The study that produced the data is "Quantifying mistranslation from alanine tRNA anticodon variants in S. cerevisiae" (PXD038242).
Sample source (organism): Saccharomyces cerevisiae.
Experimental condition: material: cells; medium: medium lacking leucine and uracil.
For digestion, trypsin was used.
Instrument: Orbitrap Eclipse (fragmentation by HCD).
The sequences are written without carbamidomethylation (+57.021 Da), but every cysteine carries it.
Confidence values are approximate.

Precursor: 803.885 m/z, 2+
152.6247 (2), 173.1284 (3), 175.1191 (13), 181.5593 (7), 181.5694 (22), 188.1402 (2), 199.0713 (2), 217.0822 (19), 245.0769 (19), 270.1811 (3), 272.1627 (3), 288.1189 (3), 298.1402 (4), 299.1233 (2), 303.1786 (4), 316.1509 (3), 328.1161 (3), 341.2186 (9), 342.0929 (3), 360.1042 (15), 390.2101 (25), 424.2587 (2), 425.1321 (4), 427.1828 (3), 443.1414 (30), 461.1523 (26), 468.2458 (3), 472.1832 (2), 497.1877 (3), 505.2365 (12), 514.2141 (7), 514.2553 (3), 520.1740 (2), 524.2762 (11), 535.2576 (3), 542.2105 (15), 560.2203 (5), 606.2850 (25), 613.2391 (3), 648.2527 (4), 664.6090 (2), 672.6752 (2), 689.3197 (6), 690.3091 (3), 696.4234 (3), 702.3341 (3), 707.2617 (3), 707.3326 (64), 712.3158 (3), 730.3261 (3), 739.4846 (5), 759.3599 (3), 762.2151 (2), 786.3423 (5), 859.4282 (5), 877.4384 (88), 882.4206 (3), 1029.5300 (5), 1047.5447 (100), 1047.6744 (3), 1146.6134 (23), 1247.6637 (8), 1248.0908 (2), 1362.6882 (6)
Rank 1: DEDTVK[Acetyl]K[Acetyl]TTDSQR (90%)
Modifications: acetylation on K6 and acetylation on K7
Chemical formula: C64H107N19O29
Calculated monoisotopic mass: 1605.7482 Da
Cleavages seen: 11 of 12
Protein's organism: Saccharomyces cerevisiae
Measured neutral mass: 1605.755 Da
Fragment annotation: 175.1191 y1; 217.0822 a2; 245.0769 b2; 270.1811 int VK[Acetyl]; 272.1627 int K[Acetyl]T; 298.1402 int DTV-H2O; 303.1786 y2; 316.1509 int DTV; 341.2186 int K[Acetyl]K[Acetyl]; 342.0929 b3-H2O; 360.1042 b3; 390.2101 y3; 443.1414 b4-H2O; 461.1523 b4; 505.2365 y4; 524.2762 y8^2; 542.2105 b5-H2O; 560.2203 b5; 606.2850 y5; 689.3197 y6-H2O; 690.3091 y6-NH3; 702.3341 a6; 707.3326 y6; 712.3158 b6-H2O; 730.3261 b6; 859.4282 y7-H2O; 877.4384 y7; 882.4206 b7-H2O; 1029.5300 y8-H2O; 1047.5447 y8; 1146.6134 y9; 1247.6637 y10; 1362.6882 y11